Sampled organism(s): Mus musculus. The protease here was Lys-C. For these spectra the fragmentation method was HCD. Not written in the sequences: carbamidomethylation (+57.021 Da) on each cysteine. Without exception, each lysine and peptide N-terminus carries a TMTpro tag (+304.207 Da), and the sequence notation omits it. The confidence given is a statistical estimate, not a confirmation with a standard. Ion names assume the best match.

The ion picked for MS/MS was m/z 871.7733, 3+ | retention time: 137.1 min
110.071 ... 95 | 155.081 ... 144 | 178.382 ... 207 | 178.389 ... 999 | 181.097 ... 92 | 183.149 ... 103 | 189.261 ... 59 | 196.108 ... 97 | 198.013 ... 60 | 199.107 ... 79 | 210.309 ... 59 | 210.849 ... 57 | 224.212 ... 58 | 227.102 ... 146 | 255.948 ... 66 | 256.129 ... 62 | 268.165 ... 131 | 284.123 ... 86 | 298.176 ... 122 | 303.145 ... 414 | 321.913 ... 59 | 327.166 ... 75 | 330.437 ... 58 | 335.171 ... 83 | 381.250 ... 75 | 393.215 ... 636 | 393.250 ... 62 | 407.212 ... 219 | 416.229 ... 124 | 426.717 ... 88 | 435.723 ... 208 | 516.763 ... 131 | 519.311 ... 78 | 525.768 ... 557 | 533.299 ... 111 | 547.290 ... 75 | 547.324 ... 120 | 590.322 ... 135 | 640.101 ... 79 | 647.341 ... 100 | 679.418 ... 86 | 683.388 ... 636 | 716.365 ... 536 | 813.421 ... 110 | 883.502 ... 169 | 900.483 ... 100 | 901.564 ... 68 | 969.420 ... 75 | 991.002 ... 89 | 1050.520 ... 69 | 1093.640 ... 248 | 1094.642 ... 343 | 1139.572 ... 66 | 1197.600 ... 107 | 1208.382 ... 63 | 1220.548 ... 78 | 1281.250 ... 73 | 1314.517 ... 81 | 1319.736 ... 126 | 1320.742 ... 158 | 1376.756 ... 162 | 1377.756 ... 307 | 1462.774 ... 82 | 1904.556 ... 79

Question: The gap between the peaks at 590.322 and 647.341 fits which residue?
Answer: The residue mass of glycine (G) is 57.021, which matches the gap of 57.019.

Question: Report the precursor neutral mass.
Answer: Result 2612.298 Da; calc: (m/z − 1.00728) × 3.

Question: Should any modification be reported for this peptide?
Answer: Yes, record phosphorylation on S7.

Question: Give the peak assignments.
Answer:
110.071,imm. H
256.129,internal GPT
268.165,internal LPG
284.123,internal GPE
298.176,internal PLS
303.145,y2
327.166,internal GPTA
381.250,internal LPGI
416.229,y3
533.299,b4
547.324,y10^2+
590.322,b5
647.341,b6
683.388,y6
716.365,b7-H3PO4
813.421,b8-H3PO4
883.502,y8
900.483,y18^2+
1093.640,y10
1139.572,b12-H3PO4
1319.736,y12
1320.742,y12 13C
1376.756,y13

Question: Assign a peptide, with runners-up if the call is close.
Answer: GGGGGGS[Phospho]PGPTAGPEPLSLPGILHF (high)

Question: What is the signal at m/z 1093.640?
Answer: m/z 1093.640 = y10; the last 10 residues (PLSLPGILHF), charge 1+.

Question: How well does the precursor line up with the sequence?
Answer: Error in ppm: +0.8 (calculated m/z 871.7726).